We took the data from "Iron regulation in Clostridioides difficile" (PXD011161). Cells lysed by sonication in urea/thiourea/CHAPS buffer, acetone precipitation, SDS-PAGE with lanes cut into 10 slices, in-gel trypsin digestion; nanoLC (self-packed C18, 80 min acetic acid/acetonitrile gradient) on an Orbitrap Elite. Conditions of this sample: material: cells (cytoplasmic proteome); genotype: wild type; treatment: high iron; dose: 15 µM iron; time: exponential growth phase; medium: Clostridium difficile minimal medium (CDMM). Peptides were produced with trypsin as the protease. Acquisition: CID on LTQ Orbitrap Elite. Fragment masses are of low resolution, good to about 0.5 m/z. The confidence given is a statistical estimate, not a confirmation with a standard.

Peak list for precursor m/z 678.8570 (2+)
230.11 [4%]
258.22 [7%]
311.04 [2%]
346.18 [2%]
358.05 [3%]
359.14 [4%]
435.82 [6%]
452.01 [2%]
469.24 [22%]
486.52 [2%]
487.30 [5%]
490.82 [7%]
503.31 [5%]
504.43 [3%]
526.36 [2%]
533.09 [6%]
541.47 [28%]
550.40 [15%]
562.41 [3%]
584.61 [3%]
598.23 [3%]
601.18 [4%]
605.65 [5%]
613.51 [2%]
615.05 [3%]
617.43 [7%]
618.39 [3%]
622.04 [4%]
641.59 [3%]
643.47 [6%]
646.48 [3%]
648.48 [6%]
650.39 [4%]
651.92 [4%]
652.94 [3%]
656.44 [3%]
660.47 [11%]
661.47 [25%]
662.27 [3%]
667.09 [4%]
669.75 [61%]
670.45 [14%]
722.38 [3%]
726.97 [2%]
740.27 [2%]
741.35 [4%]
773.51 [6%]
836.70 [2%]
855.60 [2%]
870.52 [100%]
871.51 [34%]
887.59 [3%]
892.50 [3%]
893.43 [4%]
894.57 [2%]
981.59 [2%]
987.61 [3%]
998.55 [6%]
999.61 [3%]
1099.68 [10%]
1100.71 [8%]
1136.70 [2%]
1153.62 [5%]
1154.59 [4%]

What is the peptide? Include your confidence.
AWTQPGVNWIGK, 99%

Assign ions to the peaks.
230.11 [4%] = a2
258.22 [7%] = b2
311.04 [2%] = none
346.18 [2%] = none
358.05 [3%] = none
359.14 [4%] = b3
435.82 [6%] = y8^2+
452.01 [2%] = none
469.24 [22%] = b4-H2O
486.52 [2%] = none
487.30 [5%] = b4
490.82 [7%] = none
503.31 [5%] = y4
504.43 [3%] = none
526.36 [2%] = none
533.09 [6%] = none
541.47 [28%] = y10-H2O^2+
550.40 [15%] = y10^2+
562.41 [3%] = none
584.61 [3%] = none
598.23 [3%] = none
601.18 [4%] = none
605.65 [5%] = none
613.51 [2%] = none
615.05 [3%] = none
617.43 [7%] = y5
618.39 [3%] = y5 isotope
622.04 [4%] = none
641.59 [3%] = none
643.47 [6%] = none
646.48 [3%] = none
648.48 [6%] = none
650.39 [4%] = none
651.92 [4%] = none
652.94 [3%] = none
656.44 [3%] = none
660.47 [11%] = none
661.47 [25%] = none
662.27 [3%] = none
667.09 [4%] = none
669.75 [61%] = prec-H2O^2+
670.45 [14%] = none
722.38 [3%] = b7-H2O
726.97 [2%] = none
740.27 [2%] = none
741.35 [4%] = none
773.51 [6%] = y7
836.70 [2%] = none
855.60 [2%] = none
870.52 [100%] = y8
871.51 [34%] = y8 isotope
887.59 [3%] = none
892.50 [3%] = none
893.43 [4%] = none
894.57 [2%] = none
981.59 [2%] = y9-NH3
987.61 [3%] = none
998.55 [6%] = y9
999.61 [3%] = y9 isotope
1099.68 [10%] = y10
1100.71 [8%] = y10 isotope
1136.70 [2%] = none
1153.62 [5%] = b10
1154.59 [4%] = b10 isotope